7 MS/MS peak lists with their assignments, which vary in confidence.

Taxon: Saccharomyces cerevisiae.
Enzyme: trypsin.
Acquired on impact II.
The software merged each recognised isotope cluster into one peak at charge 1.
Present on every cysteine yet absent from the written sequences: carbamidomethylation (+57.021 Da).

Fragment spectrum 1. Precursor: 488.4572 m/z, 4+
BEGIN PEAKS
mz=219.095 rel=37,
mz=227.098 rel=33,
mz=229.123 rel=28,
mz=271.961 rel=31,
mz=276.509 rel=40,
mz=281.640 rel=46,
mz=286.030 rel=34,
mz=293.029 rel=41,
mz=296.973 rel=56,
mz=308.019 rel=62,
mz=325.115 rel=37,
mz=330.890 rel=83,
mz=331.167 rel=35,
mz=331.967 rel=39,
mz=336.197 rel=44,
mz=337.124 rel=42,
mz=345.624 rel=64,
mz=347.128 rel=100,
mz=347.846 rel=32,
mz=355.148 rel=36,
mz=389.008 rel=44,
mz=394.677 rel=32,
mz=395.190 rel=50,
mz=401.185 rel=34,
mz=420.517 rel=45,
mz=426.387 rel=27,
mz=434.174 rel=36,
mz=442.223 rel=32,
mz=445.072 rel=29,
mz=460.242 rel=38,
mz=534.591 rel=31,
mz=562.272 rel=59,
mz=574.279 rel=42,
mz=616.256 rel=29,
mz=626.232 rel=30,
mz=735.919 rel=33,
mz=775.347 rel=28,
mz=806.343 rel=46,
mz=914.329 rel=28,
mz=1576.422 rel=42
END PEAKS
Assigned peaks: y4++ 281.64, y6-H2O++ 394.68, b3+ 401.19, y4+ 562.27, y6+ 806.34
Best match: REDESGQDEVEDHYSR
Est. probability: 60%
Other contenders: anything else (prob. 40%)

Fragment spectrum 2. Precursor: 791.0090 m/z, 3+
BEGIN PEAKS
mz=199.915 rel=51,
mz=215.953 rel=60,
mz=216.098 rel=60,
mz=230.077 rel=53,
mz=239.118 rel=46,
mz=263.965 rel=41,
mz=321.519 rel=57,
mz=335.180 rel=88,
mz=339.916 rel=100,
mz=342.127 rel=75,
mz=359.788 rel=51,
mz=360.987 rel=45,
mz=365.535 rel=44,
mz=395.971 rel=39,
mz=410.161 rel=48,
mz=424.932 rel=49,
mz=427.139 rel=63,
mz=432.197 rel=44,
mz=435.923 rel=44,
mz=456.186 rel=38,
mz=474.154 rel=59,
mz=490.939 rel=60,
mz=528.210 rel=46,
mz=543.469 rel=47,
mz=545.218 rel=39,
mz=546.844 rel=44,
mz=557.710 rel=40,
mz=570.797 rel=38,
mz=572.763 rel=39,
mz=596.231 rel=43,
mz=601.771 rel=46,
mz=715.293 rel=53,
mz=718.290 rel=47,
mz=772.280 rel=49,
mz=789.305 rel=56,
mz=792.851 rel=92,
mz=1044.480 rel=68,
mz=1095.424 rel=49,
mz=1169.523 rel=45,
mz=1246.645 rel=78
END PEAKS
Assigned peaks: b3-H2O+ 342.13, b5+ 545.22, y12+ 1169.52
Best match: ETENAENASQQANDGSTSTTTSK
Est. probability: 60%
Other contenders: anything else (prob. 40%)

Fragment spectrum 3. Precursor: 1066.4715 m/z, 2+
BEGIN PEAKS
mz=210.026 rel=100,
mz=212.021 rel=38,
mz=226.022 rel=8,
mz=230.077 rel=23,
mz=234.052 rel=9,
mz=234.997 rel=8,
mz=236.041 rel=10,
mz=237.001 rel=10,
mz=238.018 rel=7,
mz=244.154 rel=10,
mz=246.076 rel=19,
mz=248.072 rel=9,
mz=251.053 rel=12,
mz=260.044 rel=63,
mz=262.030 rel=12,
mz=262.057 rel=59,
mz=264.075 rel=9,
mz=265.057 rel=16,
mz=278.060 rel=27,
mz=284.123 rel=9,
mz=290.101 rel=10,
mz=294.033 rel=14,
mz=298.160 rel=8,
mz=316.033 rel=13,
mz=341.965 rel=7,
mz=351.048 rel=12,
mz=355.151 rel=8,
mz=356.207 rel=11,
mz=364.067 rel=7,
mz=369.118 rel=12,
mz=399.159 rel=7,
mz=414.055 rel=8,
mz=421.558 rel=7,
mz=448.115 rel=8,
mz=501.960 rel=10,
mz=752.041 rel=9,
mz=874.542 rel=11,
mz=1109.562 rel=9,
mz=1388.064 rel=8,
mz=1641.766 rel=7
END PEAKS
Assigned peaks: b2+ 230.08, y10+ 1109.56, y15+ 1641.77
Best match: NDSSSSDTTQGSSFLENISR
Est. probability: 60%
Other contenders: anything else (prob. 40%)

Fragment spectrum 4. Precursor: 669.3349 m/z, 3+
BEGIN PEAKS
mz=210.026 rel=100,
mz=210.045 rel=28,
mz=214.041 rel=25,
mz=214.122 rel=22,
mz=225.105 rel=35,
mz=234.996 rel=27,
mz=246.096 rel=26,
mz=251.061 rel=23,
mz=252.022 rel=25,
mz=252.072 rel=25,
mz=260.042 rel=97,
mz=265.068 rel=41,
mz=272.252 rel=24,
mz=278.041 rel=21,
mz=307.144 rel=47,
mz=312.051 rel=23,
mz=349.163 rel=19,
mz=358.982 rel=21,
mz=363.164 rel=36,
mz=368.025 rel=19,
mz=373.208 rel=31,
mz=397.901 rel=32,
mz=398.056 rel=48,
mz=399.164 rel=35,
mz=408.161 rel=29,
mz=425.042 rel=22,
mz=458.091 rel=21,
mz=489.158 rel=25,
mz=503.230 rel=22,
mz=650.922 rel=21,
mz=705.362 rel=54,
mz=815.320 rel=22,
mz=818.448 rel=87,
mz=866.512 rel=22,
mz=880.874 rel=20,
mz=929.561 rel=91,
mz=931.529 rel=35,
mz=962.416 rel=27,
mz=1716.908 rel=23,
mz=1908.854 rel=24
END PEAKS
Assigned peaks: y2+ 307.14, y6+ 705.36, b8+ 815.32, y7+ 818.45, y8+ 931.53
Best match: NNDDGELGFLILDAVLCK
Est. probability: 90%
Other contenders: n/a
Calculated monoisotopic mass: 2004.9826 Da; Precursor mass error: +0.1 ppm; Intensity explained: 18%; Taxon: Saccharomyces cerevisiae

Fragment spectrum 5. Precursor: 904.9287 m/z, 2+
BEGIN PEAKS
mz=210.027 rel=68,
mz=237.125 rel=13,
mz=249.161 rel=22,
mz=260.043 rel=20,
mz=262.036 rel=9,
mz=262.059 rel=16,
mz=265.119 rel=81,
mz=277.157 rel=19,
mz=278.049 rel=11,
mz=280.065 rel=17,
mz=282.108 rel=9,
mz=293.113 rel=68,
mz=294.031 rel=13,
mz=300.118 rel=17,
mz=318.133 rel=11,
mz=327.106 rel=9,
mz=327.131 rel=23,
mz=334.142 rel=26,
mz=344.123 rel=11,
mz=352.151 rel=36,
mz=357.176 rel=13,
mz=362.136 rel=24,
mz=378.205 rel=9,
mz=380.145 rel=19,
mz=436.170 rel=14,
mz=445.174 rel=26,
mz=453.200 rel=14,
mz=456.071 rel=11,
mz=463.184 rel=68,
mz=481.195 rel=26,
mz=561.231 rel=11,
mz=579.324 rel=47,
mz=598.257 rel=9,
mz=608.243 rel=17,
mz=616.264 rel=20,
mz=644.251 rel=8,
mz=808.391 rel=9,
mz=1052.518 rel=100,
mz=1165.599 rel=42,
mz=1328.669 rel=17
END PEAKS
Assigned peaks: int(YI-CO) 249.16, a2+ 265.12, int(YI) 277.16, b2+ 293.11, int(PND) 327.13, a3+ 352.15, b3-H2O+ 362.14, b3+ 380.15, a4+ 453.20, b4-H2O+ 463.18, b4+ 481.20, int(PNDYA) 561.23, y5+ 579.32, a5+ 616.26, b5+ 644.25, y7+ 808.39, y9+ 1052.52, y10+ 1165.60, y11+ 1328.67
Best match: YESTYIFPNDYAAVR
Est. probability: 99%
Other contenders: n/a
Calculated monoisotopic mass: 1807.8417 Da; Precursor mass error: +0.6 ppm; Intensity explained: 65%; Taxon: Saccharomyces cerevisiae

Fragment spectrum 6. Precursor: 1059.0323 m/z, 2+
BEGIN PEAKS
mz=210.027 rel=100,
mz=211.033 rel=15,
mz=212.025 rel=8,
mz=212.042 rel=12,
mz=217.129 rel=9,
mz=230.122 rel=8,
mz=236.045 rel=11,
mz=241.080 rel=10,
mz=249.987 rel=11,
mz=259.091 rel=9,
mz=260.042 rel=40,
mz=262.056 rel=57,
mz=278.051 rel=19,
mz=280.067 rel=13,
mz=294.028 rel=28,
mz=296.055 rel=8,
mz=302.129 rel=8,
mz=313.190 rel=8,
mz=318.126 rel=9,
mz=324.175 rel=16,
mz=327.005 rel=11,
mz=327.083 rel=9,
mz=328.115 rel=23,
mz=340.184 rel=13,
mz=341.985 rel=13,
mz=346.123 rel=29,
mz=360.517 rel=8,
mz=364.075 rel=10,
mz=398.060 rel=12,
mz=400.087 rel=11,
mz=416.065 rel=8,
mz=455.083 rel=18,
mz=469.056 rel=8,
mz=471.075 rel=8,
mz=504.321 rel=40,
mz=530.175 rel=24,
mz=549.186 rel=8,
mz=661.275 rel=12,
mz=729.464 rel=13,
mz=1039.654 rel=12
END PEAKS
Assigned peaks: b2-H2O+ 241.08, b2+ 259.09, a3+ 318.13, b3-H2O+ 328.12, b3+ 346.12, y4+ 504.32, b5-H2O+ 530.18, b6+ 661.28, y6+ 729.46
Best match: [Acetyl]-SESSDISAMQPVNPKPFLK
Est. probability: 90%
Other contenders: n/a
Calculated monoisotopic mass: 2116.0511 Da; Precursor mass error: -0.5 ppm; Intensity explained: 25%; Taxon: Saccharomyces cerevisiae

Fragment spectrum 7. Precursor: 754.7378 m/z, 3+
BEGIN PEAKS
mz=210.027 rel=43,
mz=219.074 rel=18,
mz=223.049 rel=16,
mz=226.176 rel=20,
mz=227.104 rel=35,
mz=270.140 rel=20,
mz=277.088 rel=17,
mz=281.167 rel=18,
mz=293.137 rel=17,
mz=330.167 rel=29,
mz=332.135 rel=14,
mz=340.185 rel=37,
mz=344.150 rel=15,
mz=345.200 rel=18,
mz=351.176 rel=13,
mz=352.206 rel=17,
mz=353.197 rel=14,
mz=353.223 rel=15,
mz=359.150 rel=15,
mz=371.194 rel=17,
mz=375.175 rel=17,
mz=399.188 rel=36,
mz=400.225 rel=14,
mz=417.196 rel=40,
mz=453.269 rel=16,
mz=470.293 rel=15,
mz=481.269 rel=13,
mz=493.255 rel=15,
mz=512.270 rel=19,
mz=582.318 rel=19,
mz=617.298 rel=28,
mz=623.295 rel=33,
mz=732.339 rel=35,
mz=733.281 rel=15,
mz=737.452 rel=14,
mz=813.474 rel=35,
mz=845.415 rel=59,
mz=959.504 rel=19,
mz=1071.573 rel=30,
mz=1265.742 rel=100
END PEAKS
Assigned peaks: b3+ 330.17, y3-NH3+ 344.15, b4-H2O+ 399.19, b4+ 417.20, b5-H2O+ 512.27, y5+ 617.30, y6+ 732.34, y7+ 845.42, y9+ 1071.57
Best match: [Acetyl]-SSLSLYTVQAVLILDQQGER
Est. probability: 90%
Other contenders: n/a
Calculated monoisotopic mass: 2261.1903 Da; Precursor mass error: +0.5 ppm; Intensity explained: 30%; Taxon: Saccharomyces cerevisiae